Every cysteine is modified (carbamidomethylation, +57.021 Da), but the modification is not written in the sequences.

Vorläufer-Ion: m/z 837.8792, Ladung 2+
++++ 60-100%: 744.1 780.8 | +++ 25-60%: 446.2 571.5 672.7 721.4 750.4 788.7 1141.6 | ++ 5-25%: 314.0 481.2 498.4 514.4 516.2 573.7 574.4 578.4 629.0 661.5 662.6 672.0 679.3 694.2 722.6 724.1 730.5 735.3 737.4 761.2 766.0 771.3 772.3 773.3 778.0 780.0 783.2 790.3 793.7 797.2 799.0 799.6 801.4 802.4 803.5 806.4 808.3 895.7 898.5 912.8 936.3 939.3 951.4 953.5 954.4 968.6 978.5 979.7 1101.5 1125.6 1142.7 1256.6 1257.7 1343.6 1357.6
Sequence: DSESDYEQFKKEGL [0.99]
PTMs: none; Mass error: +1.1 ppm; Share of listed intensity explained: 54%; Backbone bonds with an ion: 10 of 13; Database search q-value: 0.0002; Protein match: Phosphoribosylformylglycinamidine synthase (ade3, O14228); Location: 1228-1241; Protein's organism: Schizosaccharomyces pombe; Observed mass: 1673.744 Da
Assignments: 314.0: b3-H2O | 446.2: y4 | 516.2: b5-H2O | 571.5: y9²⁺ | 574.4: y5 | 629.0: y10²⁺ | 672.7: y11²⁺ | 679.3: b6-H2O or b11²⁺ | 721.4: y6 | 722.6: y6 M+1 | 744.1: b12²⁺ | 771.3: y13-H2O²⁺ | 780.8: y13²⁺ | 808.3: b7-H2O | 936.3: b8-H2O | 978.5: y8 | 1101.5: b9 | 1141.6: y9 | 1142.7: y9 M+1 | 1256.6: y10 | 1257.7: y10 M+1 | 1343.6: y11 | 1357.6: b11

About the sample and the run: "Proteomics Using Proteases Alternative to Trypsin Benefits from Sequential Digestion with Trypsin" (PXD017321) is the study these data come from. The sample material stems from Schizosaccharomyces pombe OY26. The sample: strain: oy26; material: whole cell lysate; extract: in-gel digest with AspN. The protease here was Asp-N. The mass spectrometer used was LTQ Orbitrap Elite, with CID as the fragmentation method. MS2 resolution: low (0.5 m/z tolerance).